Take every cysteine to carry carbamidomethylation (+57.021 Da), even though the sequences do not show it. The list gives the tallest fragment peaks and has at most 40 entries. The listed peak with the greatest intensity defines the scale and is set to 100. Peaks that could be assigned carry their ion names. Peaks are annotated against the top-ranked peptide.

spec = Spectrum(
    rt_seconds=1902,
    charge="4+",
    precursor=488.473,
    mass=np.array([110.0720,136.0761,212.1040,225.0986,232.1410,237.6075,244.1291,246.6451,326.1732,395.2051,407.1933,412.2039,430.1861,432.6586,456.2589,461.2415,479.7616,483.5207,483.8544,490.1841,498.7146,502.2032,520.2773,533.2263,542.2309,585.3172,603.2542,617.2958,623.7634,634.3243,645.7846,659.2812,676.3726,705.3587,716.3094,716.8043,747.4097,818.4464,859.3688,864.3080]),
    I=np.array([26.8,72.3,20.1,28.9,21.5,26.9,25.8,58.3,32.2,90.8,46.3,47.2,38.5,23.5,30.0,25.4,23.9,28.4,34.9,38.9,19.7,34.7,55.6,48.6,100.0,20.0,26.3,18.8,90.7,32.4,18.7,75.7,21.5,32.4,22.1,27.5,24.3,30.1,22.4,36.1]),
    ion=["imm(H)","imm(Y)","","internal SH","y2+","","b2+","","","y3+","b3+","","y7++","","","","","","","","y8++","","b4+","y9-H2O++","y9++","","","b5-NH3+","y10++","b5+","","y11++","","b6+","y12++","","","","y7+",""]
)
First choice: KDYINAYSHTM[+15.9949]SEYGR
Confidence in the match: 0.99
PTMs: oxidation on M11 | Chemical formula: C84H123N23O29S | Calculated mass: 1949.8578 Da | Bond coverage: 10 of 15 | Protein: Syntaxin-18 (STX18, Q9P2W9) | Residues: 72-87 | Taxon: Homo sapiens | Order not shown by the fragments: K1-D2, T10-E13, G15-R16

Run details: The sample derives from Homo sapiens. Proteolysis was carried out with trypsin. Note that fragmentation was by HCD.